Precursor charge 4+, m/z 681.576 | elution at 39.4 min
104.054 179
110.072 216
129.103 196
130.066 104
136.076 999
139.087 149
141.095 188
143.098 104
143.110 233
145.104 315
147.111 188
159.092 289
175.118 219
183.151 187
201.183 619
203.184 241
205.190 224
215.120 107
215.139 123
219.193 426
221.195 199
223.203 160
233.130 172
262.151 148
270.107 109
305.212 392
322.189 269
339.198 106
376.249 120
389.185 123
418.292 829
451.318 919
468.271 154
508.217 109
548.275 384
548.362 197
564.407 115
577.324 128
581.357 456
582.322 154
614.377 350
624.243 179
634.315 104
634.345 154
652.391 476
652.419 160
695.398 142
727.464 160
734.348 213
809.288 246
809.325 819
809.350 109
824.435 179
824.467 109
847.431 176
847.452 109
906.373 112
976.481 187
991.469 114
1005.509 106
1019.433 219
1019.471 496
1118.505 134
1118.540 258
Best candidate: (+304.21)-IYAMEISDNPGDHELGEPEFR
Certainty: probable, 90%
PTMs: an iTRAQ 8-plex tag on the N-terminus | Theoretical neutral mass: 2722.2852 Da | Share of listed intensity explained: 32% | Cleavages seen: 9 of 20 | Protein's organism: Felis catus
Fragment annotation: {"136.076": "Y immonium", "418.292": "b1+", "652.391": "b3+", "581.357": "b2+", "305.212": "whole tag", "548.275": "y4+", "322.189": "y2+", "175.118": "y1+", "110.072": "H immonium", "734.348": "y6+", "976.481": "y8+", "104.054": "M immonium", "847.431": "y7+", "270.107": "int PGD"}

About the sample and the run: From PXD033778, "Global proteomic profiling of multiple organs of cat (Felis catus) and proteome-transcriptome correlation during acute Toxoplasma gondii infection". The material is from Felis catus. Digestion of the proteins employed trypsin. Spectrometer: TripleTOF 5600.